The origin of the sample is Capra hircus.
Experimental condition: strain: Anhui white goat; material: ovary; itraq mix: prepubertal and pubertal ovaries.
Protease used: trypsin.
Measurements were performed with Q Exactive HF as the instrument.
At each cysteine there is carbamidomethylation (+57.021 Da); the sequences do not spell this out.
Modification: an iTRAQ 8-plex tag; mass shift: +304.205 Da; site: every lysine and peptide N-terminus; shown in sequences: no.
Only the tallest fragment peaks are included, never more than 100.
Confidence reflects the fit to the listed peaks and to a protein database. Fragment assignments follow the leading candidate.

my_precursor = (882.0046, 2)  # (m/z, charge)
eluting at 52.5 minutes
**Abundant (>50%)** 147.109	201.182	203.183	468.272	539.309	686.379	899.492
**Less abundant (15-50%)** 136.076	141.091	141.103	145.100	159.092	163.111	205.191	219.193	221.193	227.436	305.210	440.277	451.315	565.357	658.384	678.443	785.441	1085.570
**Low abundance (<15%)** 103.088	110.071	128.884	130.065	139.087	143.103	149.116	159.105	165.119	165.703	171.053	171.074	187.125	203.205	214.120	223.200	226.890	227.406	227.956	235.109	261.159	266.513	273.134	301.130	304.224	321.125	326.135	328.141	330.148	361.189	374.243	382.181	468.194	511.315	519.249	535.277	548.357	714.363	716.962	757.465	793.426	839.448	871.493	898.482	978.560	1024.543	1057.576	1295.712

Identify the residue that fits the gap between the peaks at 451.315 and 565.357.
A gap of 114.042 fits asparagine (N), residue mass 114.043.

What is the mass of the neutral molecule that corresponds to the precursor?
1761.995 Da, obtained as 2 × (m/z − 1.00728).

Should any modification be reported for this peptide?
No modification to report.

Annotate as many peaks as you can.
y1 +K at 451.315, y2 +N at 565.357, y3 +I at 678.443, y5 +NW at 978.560, y8 +AFV at 1295.712, b1 +Y at 468.272, b2 +A at 539.309, b3 +F at 686.379, b4 +V at 785.441, b5 +N at 899.492, b6 +W at 1085.570, a1 at 440.277, a2 at 511.315, a3 at 658.384, a5 at 871.493, a6 at 1057.576, int NW-CO at 273.134, int NW at 301.130, Y immonium at 136.076, W immonium at 159.092, whole tag at 305.210

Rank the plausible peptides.
YAFVNWINK
Posterior probability: 0.99
Alternatives: none